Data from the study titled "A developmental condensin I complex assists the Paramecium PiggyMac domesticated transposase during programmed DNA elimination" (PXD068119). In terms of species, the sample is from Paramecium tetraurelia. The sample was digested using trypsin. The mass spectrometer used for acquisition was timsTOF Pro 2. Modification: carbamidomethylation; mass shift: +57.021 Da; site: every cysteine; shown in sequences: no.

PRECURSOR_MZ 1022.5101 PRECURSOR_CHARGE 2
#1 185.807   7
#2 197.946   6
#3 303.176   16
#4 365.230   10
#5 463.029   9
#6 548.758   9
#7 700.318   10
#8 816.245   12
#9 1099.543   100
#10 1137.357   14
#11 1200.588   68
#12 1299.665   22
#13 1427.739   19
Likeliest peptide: IGM[Oxidation]DALQVTPISQANADQR, probability 90%
Calculated monoisotopic mass: 2043.0055 Da; Precursor error: +0.1 ppm; Bond coverage: 4 of 18; Order not shown by the fragments: I1-Q7, P10-D17, Q18-R19
Fragment ions:
| m/z | ion |
|---|---|
| 303.176 | y(2) |
| 1099.543 | y(10) |
| 1200.588 | y(11) |
| 1299.665 | y(12) |